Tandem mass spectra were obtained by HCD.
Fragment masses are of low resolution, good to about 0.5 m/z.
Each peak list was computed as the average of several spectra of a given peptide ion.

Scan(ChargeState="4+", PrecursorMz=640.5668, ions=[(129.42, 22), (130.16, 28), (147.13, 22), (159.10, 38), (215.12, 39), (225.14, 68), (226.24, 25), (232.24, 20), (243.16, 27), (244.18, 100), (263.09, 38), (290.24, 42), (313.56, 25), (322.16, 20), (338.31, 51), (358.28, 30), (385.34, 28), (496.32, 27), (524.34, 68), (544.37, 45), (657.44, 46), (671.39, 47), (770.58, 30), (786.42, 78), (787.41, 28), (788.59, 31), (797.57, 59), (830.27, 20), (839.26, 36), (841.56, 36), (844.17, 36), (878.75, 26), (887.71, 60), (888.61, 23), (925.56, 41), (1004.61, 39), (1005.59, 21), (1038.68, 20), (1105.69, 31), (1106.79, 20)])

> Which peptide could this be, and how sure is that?
HSLWFDPTADFHTYAILWNPK
Reliability: 0.99

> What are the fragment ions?
y1 147.13 | y2 244.18 | y3 358.28 | y4 544.37 | y5 657.44 | y6 770.58 | y7 841.56 | y8 1004.61 | y9 1105.69 | y13++ 788.59 | y14++ 839.26 | y15++ 887.71 | b2 225.14 | b3 338.31 | b4 524.34 | b5 671.39 | b6 786.42 | y1-NH3 130.16 | y15-H2O++ 878.75 | a4 496.32 | imm(W) 159.10 | b6 13C 787.41 | y8 13C 1005.59 | y9 13C 1106.79

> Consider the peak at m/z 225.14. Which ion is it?
The peak at m/z 225.14 belongs to b2, i.e. the first 2 residues (HS), charge 1+.

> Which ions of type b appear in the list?
b2, b3, b4, b5 and b6.

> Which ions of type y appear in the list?
y1, y2, y3, y4, y5, y6, y7, y8, y9, y13, y14 and y15.

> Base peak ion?
m/z: 244.18 | Ion: y2 | Description: the last 2 residues (PK), charge 1+